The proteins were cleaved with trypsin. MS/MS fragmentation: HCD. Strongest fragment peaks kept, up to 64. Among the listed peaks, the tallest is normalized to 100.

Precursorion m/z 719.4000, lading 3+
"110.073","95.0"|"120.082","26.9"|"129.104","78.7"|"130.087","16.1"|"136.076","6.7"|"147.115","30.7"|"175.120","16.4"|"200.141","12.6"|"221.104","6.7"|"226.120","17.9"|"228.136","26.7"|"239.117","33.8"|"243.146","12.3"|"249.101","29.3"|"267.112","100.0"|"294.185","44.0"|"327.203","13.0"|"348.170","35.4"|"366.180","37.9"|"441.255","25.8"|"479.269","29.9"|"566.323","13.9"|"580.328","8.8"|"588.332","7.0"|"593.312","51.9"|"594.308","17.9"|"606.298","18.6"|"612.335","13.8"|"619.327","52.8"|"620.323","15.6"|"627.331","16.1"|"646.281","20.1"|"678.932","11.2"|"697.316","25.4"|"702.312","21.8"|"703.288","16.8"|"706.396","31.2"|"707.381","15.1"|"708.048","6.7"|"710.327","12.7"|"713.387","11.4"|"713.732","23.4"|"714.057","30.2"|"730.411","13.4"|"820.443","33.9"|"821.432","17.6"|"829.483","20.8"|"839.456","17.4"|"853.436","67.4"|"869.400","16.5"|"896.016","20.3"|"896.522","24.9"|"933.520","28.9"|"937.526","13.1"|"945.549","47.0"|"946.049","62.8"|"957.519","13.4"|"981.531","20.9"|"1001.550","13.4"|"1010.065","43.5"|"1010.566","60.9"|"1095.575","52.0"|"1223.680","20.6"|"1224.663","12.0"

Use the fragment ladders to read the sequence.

Given a precursor m/z of 719.4000 and a charge of 3+, the neutral mass equals 2155.178 Da.

The y-ion series, read from the C-terminus, with a start of 19.018 (water plus a proton):
y1 147.115: +128.097 = K
y2 294.185: +147.070 = F
y3 441.255: +147.070 = F
y4 627.331: +186.076 = W
y6 853.436: +226.105 = a gap that fits E + P (order open)
y7 981.531: +128.095 = K
y8 1095.575: +114.044 = N
y9 1223.680: +128.105 = K
From the final y ion to the full peptide (MH+): 932.51 = residues not identified by this step

b ions read from the N-terminal end; the starting point is a proton (1.007):
b2 267.112: +266.105 = a gap that fits E + H (order open)
b3 366.180: +99.068 = V
b4 479.269: +113.089 = L/I
b5 593.312: +114.043 = N
b6 706.396: +113.084 = L/I
b7 820.443: +114.047 = N
b8 933.520: +113.077 = L/I

What the steps support is <266.105>VLNLNLKNK<226.105>WFFK; they leave the rest open. Any L could be I.

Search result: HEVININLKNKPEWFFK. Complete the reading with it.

266.105: HE, 266.102 by calculation
226.105: PE, 226.095 by calculation
Total: 2155.158 Da calculated, 2155.178 Da from the precursor.

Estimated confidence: firm
Fragment annotation: 267.112 is b2; 110.073 is immonium H; 129.104 is y1-H2O; 853.436 is y6; 946.049 is y15++ 13C; 1010.566 is y16++ 13C; 1095.575 is y8; 593.312 is b5; 945.549 is y15++; 294.185 is y2; 1010.065 is y16++; 366.180 is b3; 348.170 is b3-H2O; 820.443 is b7; 239.117 is a2; 706.396 is b6; 147.115 is y1; 479.269 is b4; 249.101 is b2-H2O; 933.520 is b8; 120.082 is immonium F; 228.136 is IN internal; 441.255 is y3; 896.522 is y14++ 13C; 713.732 is p-NH3+++; 981.531 is y7; 1223.680 is y9; 896.016 is y14++; 839.456 is y13++; 130.087 is y1-NH3; 627.331 is y4; 612.335 is y9++; 1001.550 is y16-NH3++; 200.141 is IN-CO internal; 243.146 is KN internal; 713.387 is p-H2O+++; 588.332 is b10++